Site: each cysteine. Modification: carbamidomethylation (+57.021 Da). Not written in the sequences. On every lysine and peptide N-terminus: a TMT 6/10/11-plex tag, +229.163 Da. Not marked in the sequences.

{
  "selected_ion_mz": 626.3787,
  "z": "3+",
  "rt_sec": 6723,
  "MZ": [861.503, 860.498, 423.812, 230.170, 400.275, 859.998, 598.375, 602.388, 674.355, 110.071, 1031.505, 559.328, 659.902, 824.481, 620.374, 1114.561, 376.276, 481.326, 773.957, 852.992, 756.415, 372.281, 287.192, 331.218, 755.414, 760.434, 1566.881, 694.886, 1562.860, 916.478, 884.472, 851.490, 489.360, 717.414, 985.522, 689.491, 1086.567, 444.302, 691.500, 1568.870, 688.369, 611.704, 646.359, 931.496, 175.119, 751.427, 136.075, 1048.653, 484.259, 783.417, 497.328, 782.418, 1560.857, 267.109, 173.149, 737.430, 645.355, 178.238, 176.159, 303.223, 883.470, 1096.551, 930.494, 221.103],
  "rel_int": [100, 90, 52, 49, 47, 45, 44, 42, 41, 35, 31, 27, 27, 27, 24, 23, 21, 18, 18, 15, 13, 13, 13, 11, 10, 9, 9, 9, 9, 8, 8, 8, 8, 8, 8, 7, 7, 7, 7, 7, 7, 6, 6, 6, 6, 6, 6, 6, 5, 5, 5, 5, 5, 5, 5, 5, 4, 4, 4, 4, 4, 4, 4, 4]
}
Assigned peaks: 376.276 y1, 489.360 y2, 423.812 y3²⁺, 481.326 y4²⁺, 602.388 y6²⁺, 659.902 y7²⁺, 717.414 y8²⁺, 773.957 y9²⁺, 331.218 b1, 444.302 b2, 559.328 b3, 674.355 b4, 916.478 b6, 1031.505 b7, 694.886 b8²⁺, 751.427 b9²⁺, 303.223 a1, 646.359 a4, 620.374 parent-H2O³⁺, 230.170 cleaved tag
Sequence: TIDDLEDKLK
Confidence in the match: 99%
Other contenders: none found
Modified residues: only the fixed ones | Chemical formula: C75[13C]12H148N15[15N]3O26 | Theoretical neutral mass: 1876.1126 Da | Mass error: +0.9 ppm | Intensity explained: 39% | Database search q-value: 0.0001 | Source protein: Tropomyosin 3 (TPM3, A0ABI7ZJ59) | Residues: 253-262 | Precursor neutral mass: 1876.114 Da
Another precursor seems to contribute: LTEDLEYHELLDR, charge 3, m/z 625.66; its peaks: 175.119 y1, 645.355 y5, 688.369 b4, 782.418 y6, 930.494 b6

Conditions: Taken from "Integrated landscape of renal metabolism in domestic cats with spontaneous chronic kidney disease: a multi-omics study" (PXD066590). Derived from Felis catus. Experimental condition: material: kidney medulla. The digesting enzyme was trypsin. Recorded on Orbitrap Fusion Lumos.